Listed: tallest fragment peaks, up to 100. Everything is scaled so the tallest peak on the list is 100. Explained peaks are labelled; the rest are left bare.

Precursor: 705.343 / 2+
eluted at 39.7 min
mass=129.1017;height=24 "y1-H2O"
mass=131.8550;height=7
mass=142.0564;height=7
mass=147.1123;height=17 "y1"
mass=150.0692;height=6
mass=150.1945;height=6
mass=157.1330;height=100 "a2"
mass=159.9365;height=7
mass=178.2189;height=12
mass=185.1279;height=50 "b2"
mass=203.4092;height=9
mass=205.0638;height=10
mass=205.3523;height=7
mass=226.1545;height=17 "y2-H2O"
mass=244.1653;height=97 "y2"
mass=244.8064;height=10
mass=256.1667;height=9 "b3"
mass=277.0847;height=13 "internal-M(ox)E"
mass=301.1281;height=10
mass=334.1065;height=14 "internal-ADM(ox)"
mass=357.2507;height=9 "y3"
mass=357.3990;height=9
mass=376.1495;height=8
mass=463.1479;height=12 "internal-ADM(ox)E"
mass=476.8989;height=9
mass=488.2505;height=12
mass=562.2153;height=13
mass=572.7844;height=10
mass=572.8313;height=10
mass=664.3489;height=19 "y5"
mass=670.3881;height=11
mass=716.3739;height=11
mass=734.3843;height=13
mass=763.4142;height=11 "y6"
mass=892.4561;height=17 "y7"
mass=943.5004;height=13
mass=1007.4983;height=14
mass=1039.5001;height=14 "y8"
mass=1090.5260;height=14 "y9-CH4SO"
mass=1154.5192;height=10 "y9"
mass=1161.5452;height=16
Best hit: AIADM(ox)EVC(cam)FIPK
Confidence in the match: very high, 99%
Formula: C62H100N14O19S2 | Matched intensity: 65% | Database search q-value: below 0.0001 | From protein: Transcriptional regulator, Crp/Fnr family (Fjoh_2535, A5FGV8) | Residues: 99-110 | Organism: Flavobacterium johnsoniae | Precursor neutral mass: 1408.671 Da | Order not fixed by the main ion series: A1-I2, C8-F9

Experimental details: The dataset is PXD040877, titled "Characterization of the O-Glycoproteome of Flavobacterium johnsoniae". The origin of the sample is Flavobacterium johnsoniae UW101. Experimental condition: strain: UW101; extract: SDS-PAGE gel bands, trypsin digest. Digested with trypsin. Instrument of acquisition: Orbitrap Fusion Lumos.